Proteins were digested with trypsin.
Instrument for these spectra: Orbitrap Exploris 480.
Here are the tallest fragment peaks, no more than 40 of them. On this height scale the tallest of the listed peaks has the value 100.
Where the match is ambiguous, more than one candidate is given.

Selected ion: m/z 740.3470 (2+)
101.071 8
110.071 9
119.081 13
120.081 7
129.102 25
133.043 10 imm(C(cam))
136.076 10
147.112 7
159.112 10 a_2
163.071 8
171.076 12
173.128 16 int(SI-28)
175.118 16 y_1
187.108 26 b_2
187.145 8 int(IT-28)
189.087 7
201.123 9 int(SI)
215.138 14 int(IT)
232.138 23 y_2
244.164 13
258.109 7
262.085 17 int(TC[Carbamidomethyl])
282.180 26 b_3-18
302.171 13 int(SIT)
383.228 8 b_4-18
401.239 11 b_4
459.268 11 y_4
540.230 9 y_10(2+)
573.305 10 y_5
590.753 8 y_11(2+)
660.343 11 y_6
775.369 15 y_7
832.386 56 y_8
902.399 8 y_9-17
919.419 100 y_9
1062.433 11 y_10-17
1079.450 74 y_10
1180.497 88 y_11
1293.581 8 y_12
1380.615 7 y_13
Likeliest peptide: VSITC[Carbamidomethyl]SGS[Formyl]SNNIGR
P(correct): 85%
Modified residues: carbamidomethylation on C5 and formylation on S8
Elemental formula: C57H98N20O24S
Theoretical neutral mass: 1478.6784 Da
Error: +0.7 ppm
Bonds covered: 12 of 13
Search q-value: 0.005
Precursor neutral mass: 1478.679 Da
Order taken from the database: N11-I12